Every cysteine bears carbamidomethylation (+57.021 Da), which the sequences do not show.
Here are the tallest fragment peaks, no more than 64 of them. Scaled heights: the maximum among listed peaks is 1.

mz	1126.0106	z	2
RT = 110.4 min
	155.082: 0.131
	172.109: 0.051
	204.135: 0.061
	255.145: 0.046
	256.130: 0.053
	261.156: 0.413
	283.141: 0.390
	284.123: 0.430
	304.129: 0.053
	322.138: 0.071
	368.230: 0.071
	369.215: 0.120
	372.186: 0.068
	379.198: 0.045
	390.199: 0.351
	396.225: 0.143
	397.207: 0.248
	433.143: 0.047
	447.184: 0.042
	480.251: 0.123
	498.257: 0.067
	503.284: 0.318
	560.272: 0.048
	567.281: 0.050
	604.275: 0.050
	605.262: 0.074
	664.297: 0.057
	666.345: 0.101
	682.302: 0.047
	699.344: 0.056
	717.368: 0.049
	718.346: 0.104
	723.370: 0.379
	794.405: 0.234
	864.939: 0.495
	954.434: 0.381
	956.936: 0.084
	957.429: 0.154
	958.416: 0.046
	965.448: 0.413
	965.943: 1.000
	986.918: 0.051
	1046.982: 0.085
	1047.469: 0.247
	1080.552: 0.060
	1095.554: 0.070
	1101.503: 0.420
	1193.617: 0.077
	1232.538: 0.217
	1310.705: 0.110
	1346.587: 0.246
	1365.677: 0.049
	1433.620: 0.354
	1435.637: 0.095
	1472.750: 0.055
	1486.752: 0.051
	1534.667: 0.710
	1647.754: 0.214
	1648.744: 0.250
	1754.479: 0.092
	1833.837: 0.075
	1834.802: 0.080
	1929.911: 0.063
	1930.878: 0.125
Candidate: SAYPGQITSNMFCAGYLEGGK (0.99)
Modifications: only the fixed ones
Molecular formula: C98H147N25O32S2
Calculated monoisotopic mass: 2250.0085 Da
Precursor error: -0.8 ppm
Cleavages seen: 16 of 20
Species: Bos taurus
Observed mass: 2250.007 Da
Order not fixed by the main ion series: S1-A2, P4-Q6, G20-K21
Annotation:
204.135 y2
261.156 y3
390.199 y4
503.284 y5
666.345 y6
723.370 y7
794.405 y8
954.434 y9
1101.503 y10
1232.538 y11
1346.587 y12
1433.620 y13
1534.667 y14
1647.754 y15
965.448 y18^2+
1046.982 y19^2+
322.138 b3
604.275 b6
372.186 y4-18
956.936 y18-17^2+
304.129 b3-18
699.344 b7-18
155.082 internal PG
283.141 internal PGQ
396.225 internal PGQI
1648.744 y15 isotope

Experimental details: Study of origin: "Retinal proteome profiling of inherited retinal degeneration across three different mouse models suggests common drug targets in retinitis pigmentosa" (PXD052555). This one is from Mus musculus. The digesting enzyme was trypsin. MS2 spectra: HCD, acquired on Q Exactive.